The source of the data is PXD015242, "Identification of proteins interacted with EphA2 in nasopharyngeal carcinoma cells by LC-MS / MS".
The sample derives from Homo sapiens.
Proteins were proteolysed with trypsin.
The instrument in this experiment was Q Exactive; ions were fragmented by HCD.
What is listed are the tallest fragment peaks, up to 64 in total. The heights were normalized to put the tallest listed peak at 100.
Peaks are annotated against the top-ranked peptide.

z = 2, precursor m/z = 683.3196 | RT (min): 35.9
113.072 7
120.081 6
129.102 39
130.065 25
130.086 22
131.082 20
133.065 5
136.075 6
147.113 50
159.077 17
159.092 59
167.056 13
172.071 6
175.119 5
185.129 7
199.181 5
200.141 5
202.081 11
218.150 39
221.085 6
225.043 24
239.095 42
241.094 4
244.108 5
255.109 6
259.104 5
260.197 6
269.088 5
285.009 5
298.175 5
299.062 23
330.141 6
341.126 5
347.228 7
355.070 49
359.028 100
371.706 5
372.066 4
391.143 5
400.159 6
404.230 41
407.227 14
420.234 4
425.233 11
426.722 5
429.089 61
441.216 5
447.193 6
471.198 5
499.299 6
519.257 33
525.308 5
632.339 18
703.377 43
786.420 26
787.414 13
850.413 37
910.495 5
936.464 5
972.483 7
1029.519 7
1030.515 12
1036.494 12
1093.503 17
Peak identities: y1-H2O 129.102; y1-NH3 130.086; a2 131.082; y1 147.113; b2 159.077; immonium W 159.092; y2-H2O 200.141; y2 218.150; int SNG-H2O 241.094; b3-H2O 255.109; int SNG 259.104; b4 330.141; int GWM(ox) 391.143; y3 404.230; int M(ox)ALD 447.193; y4 519.257; y5 632.339; y6 703.377; y7 850.413; y9-CH4SO 1029.519; y8 1036.494
Possible sequences:
1. ASNGWM(ox)ALDWAK (very high, 99%)
Chemical formula: C61H88N16O18S | Monoisotopic mass: 1364.6183 Da | Precursor error: +4.6 ppm | Explained intensity: 44% | Bond coverage: 9 of 11 | From protein: 3'-5' RNA helicase YTHDC2 (YTHDC2, Q9H6S0) | Location: 537-548 | Protein's organism: Homo sapiens | Observed mass: 1364.625 Da | Order not shown by the fragments: A1-S2, N3-G4